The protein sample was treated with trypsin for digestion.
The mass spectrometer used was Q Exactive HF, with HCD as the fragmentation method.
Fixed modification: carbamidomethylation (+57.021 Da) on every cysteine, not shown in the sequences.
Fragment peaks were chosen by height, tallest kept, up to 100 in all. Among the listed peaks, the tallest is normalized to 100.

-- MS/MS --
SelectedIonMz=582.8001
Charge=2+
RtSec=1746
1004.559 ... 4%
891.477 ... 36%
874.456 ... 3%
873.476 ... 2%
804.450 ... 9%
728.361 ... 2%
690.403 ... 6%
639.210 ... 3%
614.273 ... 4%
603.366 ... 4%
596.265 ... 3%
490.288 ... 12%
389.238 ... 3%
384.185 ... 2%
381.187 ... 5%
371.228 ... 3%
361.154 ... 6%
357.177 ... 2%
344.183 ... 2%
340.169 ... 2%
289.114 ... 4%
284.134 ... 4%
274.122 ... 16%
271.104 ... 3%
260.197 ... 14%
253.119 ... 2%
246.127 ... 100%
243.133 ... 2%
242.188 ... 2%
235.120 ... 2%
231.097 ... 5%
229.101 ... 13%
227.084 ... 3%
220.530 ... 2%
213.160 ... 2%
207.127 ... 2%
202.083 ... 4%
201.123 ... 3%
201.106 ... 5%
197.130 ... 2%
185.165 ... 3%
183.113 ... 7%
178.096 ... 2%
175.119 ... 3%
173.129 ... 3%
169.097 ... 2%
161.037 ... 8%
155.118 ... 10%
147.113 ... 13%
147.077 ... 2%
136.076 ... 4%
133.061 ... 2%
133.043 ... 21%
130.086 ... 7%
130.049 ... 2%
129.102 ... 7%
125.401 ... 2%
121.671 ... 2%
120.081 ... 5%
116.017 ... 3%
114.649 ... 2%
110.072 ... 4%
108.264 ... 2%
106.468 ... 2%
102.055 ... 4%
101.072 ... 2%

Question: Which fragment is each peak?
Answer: y1 +K (147.113), y2 +L (260.197), y3 +E (389.238), y4 +T (490.288), y5 +I (603.366), y6 +S (690.403), y7 +N (804.450), y8 +S (891.477), y9 +L (1004.559), b2 +CL (274.122), b3 +S (361.154), y1-18 (129.102), y1-17 (130.086), y2-18 (242.188), y3-18 (371.228), y8-17 (874.456), a1 (133.043), a2 (246.127), int LS-28 (173.129), int LS-18 (183.113), int LS (201.123), int SN (202.083), int TE (231.097), int EL (243.133), int SNS-18 (271.104), int SNS (289.114), int ITE (344.183), Imm-E (102.055)

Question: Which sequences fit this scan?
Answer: CLSNSITELK - near certain

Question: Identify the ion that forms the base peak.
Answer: The m/z 246.127 peak is a2, meaning the first 2 residues (CL), charge 1+, minus CO.

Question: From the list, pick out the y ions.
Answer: y1, y2, y3, y4, y5, y6, y7, y8 and y9.